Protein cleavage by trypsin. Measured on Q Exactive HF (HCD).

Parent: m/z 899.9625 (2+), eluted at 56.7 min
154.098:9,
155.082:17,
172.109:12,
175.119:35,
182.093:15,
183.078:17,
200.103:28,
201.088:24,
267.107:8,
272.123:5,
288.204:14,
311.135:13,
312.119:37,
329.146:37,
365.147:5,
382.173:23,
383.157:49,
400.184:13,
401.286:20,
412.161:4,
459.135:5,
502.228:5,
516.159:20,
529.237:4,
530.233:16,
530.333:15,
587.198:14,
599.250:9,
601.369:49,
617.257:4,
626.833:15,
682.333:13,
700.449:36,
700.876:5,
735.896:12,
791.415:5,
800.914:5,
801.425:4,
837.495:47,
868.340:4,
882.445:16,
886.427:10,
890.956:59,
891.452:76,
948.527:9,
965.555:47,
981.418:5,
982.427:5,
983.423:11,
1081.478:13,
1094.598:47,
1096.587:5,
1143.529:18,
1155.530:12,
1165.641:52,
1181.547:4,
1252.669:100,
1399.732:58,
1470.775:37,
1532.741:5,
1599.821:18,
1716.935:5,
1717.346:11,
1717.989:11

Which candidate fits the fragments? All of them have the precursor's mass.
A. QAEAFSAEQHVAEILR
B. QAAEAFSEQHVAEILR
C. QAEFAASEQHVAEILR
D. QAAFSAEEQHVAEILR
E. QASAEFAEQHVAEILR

QAEAFSAEQHVAEILR, listed as A.

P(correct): 0.99
Assignments: y1+ = 175.12 | y2+ = 288.20 | y3+ = 401.29 | y4+ = 530.33 | y5+ = 601.37 | y7+ = 837.50 | y8+ = 965.56 | y9+ = 1094.60 | y10+ = 1165.64 | y11+ = 1252.67 | y11++ = 626.83 | y12+ = 1399.73 | y13+ = 1470.78 | y13++ = 735.90 | y14+ = 1599.82 | b2+ = 200.10 | b3+ = 329.15 | b4+ = 400.18 | y8-NH3+ = 948.53 | b2-H2O+ = 182.09 | b2-NH3+ = 183.08 | b3-H2O+ = 311.14 | b3-NH3+ = 312.12 | b4-H2O+ = 382.17 | b4-NH3+ = 383.16 | b5-H2O+ = 529.24 | b6-NH3+ = 617.26 | b10-H2O+ = 1081.48 | a2+ = 172.11 | precursor-H2O++ = 890.96 | precursor-NH3++ = 891.45 | internal AE = 201.09 | internal AEA = 272.12